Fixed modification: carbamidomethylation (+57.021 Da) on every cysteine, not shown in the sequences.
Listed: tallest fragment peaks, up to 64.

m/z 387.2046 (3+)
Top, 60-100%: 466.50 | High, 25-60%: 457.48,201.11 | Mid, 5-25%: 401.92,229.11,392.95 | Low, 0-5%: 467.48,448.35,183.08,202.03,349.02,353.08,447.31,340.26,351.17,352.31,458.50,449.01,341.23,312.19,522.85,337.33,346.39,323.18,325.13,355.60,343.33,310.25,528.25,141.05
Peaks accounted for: y3 +HKY at 447.31, y6(2+) +ELI at 401.92, y7(2+) +E at 466.50, b2 +DL at 229.11, y6-18(2+) at 392.95, y7-18(2+) at 457.48, b3-18 at 340.26, a2 at 201.11
Assignment: DLEELIHKY
Chance of being right: 99%
Next best: none in contention
Modifications: none
Mass error: -0.1 ppm
Share of listed intensity explained: 82%
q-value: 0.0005
Protein: AMP deaminase (ada1, P50998)
Position in protein: 761-769

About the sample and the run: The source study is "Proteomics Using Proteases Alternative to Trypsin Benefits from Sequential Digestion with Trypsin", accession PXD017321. In terms of species, the sample is from Schizosaccharomyces pombe OY26. The study compares proteases alternative to trypsin (elastase, AspN, GluC, chymotrypsin, proteinase K), alone or in sequential digestion with trypsin, for protein identification and sequence coverage in fission yeast whole cell lysates. The runs deposited here are replicate digests of one lysate with AspN or GluC. Recorded for this sample: strain: oy26; material: whole cell lysate; extract: in-gel digest with AspN. Protease used: Asp-N. Instrument = LTQ Orbitrap Elite; fragmentation = CID. Fragment m/z values are accurate only to about 0.5.